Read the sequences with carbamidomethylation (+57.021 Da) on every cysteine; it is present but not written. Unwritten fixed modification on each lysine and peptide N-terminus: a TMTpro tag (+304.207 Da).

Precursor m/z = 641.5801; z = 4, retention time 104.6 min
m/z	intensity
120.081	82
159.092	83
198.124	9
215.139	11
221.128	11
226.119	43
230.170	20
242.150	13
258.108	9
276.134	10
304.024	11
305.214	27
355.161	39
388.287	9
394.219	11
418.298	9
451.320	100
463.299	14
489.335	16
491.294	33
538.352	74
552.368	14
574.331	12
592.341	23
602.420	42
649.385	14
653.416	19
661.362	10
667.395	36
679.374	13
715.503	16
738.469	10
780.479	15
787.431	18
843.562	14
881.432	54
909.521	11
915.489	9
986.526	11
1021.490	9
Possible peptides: {"WTSSDWTFNPQELESK": 0.99}
Formula: C104[13C]14H173N23[15N]4O36; Cleavages seen: 9 of 15; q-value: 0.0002; From protein: Kynurenine--oxoglutarate transaminase 3 (Kyat3, Q58FK9); Position in protein: 188-203; Neutral mass: 2562.291 Da; Stretches of unproven order: S4-D5, W6-Q11
Explained peaks:
  120.081 immonium F
  159.092 immonium W
  198.124 internal PQ-28
  226.119 internal PQ
  258.108 internal QE
  305.214 cleaved tag
  355.161 internal PQE
  451.320 y1
  463.299 a1
  491.294 b1
  538.352 y2
  574.331 b2-18
  592.341 b2
  649.385 y3-18
  661.362 b3-18
  667.395 y3
  679.374 b3
  780.479 y4
  881.432 b5
  909.521 y5
Looks chimeric with: LALIQLQVSSIK, 3+, precursor 641.08. Ions: b2 489.335, b3 602.420, b4 715.503, y4 738.469, b5 843.562

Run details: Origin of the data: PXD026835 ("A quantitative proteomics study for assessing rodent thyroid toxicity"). Sample origin: Rattus norvegicus. Conditions of this sample: strain: Wistar (RjHan:WI), male; material: liver; fraction: 2. Digest: trypsin. MS2 spectra: HCD, acquired on Q Exactive HF.